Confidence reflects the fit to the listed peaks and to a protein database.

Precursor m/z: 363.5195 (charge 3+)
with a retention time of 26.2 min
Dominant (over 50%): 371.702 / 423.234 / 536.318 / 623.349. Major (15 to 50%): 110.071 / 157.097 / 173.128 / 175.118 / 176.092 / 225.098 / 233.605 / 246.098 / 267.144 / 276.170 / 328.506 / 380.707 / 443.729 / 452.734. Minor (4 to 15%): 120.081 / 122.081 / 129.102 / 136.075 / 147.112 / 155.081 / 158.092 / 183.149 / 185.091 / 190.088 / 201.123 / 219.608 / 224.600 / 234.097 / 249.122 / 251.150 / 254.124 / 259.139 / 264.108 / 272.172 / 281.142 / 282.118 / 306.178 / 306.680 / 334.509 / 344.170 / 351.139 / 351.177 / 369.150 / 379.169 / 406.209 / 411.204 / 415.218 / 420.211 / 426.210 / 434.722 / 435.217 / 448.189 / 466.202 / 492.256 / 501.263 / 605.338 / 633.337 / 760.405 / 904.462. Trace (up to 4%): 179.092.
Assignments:
175.118	y(1)+
423.234	y(3)+
536.318	y(4)+
623.349	y(5)+
760.405	y(6)+
380.707	y(6)++
904.462	y(8)+
452.734	y(8)++
501.263	y(9)++
334.509	y(9)+++
185.091	b(2)+
466.202	b(5)+
233.605	b(5)++
158.092	y(1)-NH3+
259.139	y(2)-NH3+
406.209	y(3)-NH3+
605.338	y(5)-H2O+
371.702	y(6)-H2O++
415.218	y(7)-H2O++
443.729	y(8)-H2O++
492.256	y(9)-H2O++
448.189	b(5)-H2O+
224.600	b(5)-H2O++
157.097	a(2)+
155.081	int(PG)
173.128	int(SL-CO)
201.123	int(SL)
225.098	int(SH)
249.122	int(FT)
264.108	int(GSH-H2O)
282.118	int(GSH)
369.150	int(GSHS)
379.169	int(PGSH)
110.071	Imm-H
120.081	Imm-F
Top hit: SPGSHSLFTR
Chance of being right: 0.99
PTMs: none
Chemical formula: C47H73N15O15
Calculated mass: 1087.5411 Da
Share of listed intensity explained: 72%
From protein: Cholinesterase (BCHE, P06276)
Species: Homo sapiens
Neutral mass: 1087.537 Da

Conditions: Derived from Homo sapiens. Fragmentation technique: HCD.